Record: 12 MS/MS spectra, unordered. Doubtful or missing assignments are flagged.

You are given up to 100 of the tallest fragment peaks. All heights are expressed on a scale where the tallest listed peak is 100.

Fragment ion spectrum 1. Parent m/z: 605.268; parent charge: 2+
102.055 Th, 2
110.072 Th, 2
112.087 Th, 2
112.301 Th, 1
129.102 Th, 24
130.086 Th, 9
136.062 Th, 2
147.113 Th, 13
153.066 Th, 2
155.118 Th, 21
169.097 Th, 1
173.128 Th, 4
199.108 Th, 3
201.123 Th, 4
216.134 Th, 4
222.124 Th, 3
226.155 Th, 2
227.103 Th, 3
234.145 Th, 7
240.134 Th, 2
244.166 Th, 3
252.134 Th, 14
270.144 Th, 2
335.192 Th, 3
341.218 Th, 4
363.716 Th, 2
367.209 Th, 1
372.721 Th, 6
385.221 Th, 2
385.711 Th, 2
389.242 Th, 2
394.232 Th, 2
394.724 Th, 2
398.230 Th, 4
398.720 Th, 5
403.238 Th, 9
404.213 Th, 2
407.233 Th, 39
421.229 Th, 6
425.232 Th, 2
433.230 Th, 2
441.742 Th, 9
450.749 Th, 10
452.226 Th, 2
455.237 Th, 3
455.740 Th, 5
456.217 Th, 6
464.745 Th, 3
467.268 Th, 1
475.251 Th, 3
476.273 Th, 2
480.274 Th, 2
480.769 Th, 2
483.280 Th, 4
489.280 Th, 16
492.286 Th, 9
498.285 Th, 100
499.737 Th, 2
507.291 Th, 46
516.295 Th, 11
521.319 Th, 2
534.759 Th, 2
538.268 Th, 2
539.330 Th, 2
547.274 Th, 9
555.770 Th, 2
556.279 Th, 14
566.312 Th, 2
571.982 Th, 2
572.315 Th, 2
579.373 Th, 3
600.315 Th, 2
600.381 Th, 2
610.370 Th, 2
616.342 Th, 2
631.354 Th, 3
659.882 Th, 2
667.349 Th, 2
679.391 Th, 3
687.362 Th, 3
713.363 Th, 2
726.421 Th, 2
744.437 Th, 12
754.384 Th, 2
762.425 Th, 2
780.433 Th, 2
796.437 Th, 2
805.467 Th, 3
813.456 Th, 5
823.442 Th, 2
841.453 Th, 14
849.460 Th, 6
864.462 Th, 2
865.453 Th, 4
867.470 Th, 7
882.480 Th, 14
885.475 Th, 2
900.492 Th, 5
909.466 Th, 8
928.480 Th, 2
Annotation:
| m/z | ion |
|---|---|
| 112.087 | imm R-17 |
| 129.102 | y1-18 |
| 130.086 | y1-17 |
| 147.113 | y1 |
| 173.128 | a2 |
| 201.123 | b2 |
| 216.134 | y2-18 |
| 234.145 | y2 |
| 270.144 | b3-98 |
| 335.192 | y3 |
| 372.721 | y7-98^2 |
| 404.213 | y4-98 |
| 456.217 | y8-98^2 |
| 475.251 | y5-98 |
| 499.737 | y9-98^2 |
| 539.330 | b5-98 |
| 556.279 | parent-98^2 |
| 610.370 | b6-98 |
| 631.354 | y6-98 |
| 744.437 | y7-98 |
Hits: {"LSS(+79.97)LRAS(+79.97)TSK": "probable, 85%", "LSS(+79.97)LRAST(+79.97)SK": "outside chance, 10%"}
The doubt is over which residue is modified.
Modifications: phosphorylation on S3 and phosphorylation on S7 | Order taken from the database: L1-S2, S3-S7

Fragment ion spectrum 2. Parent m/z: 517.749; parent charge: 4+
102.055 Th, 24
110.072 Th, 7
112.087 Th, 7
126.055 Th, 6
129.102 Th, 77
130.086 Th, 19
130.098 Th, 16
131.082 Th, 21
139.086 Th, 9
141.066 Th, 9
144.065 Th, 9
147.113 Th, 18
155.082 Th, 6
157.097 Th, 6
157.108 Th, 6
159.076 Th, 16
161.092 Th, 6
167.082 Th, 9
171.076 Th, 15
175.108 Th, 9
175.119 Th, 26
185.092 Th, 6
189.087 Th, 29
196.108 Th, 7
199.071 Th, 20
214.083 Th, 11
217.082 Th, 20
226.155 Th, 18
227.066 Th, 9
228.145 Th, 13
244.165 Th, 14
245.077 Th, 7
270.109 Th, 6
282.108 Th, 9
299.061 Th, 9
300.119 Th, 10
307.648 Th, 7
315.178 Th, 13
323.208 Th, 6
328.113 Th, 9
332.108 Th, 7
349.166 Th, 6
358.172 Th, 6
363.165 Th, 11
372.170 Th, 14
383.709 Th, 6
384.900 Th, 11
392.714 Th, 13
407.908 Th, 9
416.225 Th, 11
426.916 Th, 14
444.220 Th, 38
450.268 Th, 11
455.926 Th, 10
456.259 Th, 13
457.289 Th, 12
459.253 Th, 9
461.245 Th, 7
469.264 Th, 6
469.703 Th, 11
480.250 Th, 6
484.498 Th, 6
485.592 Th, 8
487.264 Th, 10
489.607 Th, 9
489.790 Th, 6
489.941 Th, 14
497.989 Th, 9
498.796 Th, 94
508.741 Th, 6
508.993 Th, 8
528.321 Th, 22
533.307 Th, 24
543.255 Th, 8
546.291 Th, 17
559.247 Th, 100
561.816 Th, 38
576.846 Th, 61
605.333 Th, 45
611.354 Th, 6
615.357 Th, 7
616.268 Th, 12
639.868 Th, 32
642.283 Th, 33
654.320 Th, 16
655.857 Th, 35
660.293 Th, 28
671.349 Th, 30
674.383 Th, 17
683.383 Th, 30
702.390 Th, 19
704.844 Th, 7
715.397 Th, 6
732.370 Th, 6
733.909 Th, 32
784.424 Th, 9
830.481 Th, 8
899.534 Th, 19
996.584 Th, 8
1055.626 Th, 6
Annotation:
| m/z | ion |
|---|---|
| 102.055 | imm E |
| 112.087 | imm R-17 |
| 129.102 | y1-18 |
| 130.086 | y1-17 |
| 147.113 | y1 |
| 226.155 | y2-18 |
| 228.145 | b2 |
| 244.165 | y2 |
| 315.178 | b3 |
| 323.208 | internal-PPK |
| 332.108 | internal-SED |
| 372.170 | b7-18^2 |
| 416.225 | a4 |
| 444.220 | b4 |
| 450.268 | y9^2 |
| 459.253 | y5 |
| 489.790 | y10-18^2 |
| 498.796 | y10^2 |
| 528.321 | internal-PKKSS |
| 533.307 | y11-98^2 |
| 546.291 | y6 |
| 559.247 | b5 |
| 561.816 | y12-98^2 |
| 605.333 | y13-98^2 |
| 642.283 | b6-18 |
| 654.320 | y13^2 |
| 655.857 | y14-98^2 |
| 660.293 | b6 |
| 674.383 | y7 |
| 704.844 | y14^2 |
| 899.534 | y9 |
| 996.584 | y10 |
Hits: {"RASEDTTSGS(+79.97)PPKKSSAGPK": "secure, 98%"}
Modifications: phosphorylation on S10 | Order taken from the database: R1-A2, S8-S10, P12-K13, S16-G18

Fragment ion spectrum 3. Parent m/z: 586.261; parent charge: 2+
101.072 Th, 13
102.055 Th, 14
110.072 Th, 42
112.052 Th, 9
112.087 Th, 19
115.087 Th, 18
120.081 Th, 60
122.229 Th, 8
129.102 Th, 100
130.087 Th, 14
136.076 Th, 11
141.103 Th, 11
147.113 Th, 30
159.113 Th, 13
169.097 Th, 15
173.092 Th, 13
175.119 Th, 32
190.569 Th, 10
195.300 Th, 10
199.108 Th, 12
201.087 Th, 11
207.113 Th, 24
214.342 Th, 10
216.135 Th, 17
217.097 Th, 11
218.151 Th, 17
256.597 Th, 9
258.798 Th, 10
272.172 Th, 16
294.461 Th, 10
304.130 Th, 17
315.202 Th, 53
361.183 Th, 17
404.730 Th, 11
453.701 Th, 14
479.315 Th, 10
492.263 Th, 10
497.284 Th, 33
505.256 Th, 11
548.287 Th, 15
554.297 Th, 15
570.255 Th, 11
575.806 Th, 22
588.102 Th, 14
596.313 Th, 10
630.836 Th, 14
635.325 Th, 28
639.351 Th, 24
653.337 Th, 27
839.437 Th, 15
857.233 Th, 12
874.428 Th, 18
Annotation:
| m/z | ion |
|---|---|
| 101.072 | imm Q |
| 112.087 | imm R-17 |
| 120.081 | imm F |
| 175.119 | y1 |
| 207.113 | a2 |
| 217.097 | b2-18 |
| 272.172 | y2 |
| 304.130 | b3-18 |
| 497.284 | y4 |
| 653.337 | y6-98 |
| 839.437 | y8-98 |
Hits: {"FSSVSS(+79.97)PQPR": "favoured, 70%", "FSSVS(+79.97)SPQPR": "outside chance, 25%"}
The doubt is over which residue is modified.

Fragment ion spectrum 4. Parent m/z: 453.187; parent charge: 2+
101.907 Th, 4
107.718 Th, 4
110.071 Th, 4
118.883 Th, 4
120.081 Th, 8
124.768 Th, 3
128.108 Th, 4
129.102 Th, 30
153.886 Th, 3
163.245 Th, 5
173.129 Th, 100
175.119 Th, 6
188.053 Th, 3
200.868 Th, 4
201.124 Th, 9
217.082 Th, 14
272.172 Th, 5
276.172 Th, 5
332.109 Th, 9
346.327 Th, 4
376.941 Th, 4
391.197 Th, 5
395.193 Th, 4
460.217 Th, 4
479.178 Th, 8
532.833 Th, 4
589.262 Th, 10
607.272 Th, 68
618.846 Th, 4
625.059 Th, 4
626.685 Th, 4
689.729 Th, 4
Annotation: no ion series assigned
Hits: unidentified

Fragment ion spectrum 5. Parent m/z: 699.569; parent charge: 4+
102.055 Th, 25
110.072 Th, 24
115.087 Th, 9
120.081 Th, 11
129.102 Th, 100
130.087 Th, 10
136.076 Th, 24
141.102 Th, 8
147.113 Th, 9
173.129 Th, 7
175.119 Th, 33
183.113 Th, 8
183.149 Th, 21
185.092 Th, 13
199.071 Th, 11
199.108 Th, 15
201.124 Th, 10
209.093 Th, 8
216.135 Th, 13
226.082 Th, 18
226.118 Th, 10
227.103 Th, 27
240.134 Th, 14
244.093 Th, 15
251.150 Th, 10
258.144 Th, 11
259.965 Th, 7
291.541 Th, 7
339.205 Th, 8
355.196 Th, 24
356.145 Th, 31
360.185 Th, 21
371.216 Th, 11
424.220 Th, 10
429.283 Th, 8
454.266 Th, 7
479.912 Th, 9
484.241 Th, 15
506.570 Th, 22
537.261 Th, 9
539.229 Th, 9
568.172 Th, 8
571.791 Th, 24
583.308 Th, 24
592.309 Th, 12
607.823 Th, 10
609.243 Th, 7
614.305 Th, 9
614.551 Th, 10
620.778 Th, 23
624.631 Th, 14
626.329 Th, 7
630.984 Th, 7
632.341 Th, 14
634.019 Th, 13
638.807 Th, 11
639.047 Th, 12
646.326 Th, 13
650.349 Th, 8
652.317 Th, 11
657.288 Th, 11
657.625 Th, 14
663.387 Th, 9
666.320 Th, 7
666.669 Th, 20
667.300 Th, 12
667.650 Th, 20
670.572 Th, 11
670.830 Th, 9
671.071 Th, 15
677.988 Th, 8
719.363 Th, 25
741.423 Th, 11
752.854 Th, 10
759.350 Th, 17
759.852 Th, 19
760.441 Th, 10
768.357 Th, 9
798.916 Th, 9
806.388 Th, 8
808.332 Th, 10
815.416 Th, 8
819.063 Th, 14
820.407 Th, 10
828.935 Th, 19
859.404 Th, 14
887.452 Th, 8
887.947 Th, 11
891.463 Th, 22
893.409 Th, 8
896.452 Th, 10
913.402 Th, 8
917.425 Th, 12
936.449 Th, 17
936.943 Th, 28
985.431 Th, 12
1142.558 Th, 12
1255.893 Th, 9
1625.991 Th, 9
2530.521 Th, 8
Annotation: no ion series assigned
Hits: none found

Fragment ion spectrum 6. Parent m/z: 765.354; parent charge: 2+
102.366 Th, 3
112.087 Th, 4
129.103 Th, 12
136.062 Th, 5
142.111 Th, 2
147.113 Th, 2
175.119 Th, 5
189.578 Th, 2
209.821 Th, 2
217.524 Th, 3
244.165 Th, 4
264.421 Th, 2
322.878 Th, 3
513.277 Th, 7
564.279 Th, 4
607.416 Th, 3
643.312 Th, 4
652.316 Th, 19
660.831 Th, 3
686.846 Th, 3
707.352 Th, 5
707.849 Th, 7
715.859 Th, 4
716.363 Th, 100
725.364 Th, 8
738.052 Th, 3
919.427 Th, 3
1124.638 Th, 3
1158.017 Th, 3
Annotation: no ion series assigned
Hits: unknown

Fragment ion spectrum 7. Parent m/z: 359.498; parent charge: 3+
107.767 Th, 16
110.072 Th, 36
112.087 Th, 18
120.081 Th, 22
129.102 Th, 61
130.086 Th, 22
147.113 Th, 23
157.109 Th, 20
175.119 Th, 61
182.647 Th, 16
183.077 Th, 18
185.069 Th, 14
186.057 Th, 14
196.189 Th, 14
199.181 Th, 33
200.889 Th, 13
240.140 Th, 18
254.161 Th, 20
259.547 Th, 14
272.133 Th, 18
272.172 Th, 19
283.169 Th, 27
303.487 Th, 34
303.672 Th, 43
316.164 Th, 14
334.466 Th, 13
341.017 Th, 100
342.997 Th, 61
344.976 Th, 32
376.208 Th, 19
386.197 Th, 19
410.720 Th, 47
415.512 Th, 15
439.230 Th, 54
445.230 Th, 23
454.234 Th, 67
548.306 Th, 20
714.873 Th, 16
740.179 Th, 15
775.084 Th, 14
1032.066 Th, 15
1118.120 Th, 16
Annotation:
| m/z | ion |
|---|---|
| 110.072 | imm H |
| 112.087 | imm R-17 |
| 157.109 | y1-18 |
| 175.119 | y1 |
| 283.169 | y4^2 |
| 376.208 | y5^2 |
| 410.720 | y6-98^2 |
| 454.234 | y7-98^2 |
| 548.306 | y4-17 |
Hits: {"ASS(+79.97)WPHRR": "probable, 95%"}
Modifications: phosphorylation on S3 | Order taken from the database: A1-S3, P5-R7

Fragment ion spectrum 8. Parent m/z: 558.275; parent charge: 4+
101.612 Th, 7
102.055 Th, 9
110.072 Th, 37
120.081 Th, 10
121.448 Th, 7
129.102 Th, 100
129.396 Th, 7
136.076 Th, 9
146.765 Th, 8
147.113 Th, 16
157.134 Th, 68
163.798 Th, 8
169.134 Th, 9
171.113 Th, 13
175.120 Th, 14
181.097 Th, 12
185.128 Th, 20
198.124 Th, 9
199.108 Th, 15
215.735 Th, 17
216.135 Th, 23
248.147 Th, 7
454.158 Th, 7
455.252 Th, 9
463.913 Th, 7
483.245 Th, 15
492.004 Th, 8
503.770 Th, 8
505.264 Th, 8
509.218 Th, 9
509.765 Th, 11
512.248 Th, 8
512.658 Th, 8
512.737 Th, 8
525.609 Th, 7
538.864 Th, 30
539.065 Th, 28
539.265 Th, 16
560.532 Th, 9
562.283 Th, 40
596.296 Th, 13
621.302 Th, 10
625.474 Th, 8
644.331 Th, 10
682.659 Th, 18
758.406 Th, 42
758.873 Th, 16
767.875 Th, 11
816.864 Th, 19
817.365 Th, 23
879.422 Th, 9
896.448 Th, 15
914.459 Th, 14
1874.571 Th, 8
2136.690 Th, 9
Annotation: no ion series assigned
Hits: not identified

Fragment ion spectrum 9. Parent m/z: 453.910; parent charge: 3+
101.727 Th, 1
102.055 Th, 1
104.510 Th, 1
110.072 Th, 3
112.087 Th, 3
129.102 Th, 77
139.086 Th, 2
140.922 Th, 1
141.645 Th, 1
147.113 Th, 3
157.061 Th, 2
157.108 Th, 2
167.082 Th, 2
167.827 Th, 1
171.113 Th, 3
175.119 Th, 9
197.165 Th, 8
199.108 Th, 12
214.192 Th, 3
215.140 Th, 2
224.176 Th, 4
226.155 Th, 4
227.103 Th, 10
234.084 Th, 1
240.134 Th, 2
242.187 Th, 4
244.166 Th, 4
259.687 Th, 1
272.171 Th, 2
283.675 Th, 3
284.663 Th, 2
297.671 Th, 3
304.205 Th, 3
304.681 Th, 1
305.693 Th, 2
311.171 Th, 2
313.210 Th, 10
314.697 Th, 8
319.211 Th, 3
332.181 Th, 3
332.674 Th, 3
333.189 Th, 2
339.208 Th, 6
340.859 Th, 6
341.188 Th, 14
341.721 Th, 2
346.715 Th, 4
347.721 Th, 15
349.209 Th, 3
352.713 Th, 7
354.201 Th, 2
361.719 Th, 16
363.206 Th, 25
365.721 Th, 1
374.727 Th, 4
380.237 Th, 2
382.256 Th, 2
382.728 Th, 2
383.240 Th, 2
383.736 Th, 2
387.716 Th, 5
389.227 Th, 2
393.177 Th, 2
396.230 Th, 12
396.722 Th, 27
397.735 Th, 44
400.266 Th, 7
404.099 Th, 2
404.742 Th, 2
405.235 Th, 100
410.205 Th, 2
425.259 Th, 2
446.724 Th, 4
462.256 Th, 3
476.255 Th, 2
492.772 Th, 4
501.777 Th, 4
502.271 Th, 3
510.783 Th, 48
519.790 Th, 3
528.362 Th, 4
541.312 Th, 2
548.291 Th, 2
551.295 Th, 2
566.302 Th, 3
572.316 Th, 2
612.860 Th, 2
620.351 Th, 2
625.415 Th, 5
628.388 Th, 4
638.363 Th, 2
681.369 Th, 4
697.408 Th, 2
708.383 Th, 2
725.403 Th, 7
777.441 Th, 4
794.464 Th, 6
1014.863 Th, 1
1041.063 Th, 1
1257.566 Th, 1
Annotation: no ion series assigned
Hits: none found

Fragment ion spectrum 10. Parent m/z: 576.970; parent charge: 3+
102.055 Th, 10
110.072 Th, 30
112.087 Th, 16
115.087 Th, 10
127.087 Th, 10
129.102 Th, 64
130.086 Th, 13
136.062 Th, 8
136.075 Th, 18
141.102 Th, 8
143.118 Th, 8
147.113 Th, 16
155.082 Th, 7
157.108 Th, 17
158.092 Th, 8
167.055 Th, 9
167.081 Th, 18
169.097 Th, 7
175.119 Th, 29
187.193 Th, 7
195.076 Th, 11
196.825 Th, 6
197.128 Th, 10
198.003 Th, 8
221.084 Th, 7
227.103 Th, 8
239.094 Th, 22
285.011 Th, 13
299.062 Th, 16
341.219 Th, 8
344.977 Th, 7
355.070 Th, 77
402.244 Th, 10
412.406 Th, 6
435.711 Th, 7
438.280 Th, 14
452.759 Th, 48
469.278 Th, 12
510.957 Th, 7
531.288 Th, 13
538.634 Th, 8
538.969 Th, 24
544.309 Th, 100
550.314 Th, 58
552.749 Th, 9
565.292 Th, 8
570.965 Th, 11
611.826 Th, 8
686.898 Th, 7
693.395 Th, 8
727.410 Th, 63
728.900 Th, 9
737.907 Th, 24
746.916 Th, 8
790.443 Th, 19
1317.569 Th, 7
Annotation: no ion series assigned
Hits: no reliable match

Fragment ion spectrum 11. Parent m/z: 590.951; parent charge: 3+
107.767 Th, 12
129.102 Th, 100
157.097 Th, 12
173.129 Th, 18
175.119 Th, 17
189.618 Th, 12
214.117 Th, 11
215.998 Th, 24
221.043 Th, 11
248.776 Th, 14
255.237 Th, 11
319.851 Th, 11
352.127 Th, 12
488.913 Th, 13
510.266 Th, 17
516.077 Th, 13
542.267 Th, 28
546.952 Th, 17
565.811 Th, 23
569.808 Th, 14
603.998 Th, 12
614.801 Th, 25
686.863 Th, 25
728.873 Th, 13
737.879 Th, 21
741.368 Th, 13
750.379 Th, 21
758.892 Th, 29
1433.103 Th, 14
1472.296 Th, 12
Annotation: no ion series assigned
Hits: no confident match

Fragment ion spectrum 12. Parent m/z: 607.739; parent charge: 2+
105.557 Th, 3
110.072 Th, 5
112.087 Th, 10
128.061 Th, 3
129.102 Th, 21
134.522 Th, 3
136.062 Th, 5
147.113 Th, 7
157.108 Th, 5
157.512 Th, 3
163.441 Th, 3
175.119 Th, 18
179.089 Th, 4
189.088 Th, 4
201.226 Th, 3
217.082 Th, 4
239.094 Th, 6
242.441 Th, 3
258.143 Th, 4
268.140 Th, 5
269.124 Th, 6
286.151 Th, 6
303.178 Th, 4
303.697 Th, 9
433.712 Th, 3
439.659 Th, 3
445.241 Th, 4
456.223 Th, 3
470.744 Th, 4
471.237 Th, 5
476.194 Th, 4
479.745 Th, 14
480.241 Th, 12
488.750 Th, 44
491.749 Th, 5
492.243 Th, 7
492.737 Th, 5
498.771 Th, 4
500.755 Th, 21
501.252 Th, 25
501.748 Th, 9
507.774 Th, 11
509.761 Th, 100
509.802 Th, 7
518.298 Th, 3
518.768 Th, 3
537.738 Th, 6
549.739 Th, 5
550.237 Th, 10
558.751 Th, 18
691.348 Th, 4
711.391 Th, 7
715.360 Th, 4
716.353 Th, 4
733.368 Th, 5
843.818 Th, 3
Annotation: no ion series assigned
Hits: no peptide assigned

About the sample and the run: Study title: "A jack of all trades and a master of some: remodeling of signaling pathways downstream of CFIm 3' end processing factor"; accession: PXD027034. The sample was taken from Homo sapiens. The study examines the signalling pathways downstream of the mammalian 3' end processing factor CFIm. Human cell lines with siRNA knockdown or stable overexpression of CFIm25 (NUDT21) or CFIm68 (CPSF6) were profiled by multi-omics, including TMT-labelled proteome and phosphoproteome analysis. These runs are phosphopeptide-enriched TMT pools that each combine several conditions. Mass spectrometer: Q Exactive HF.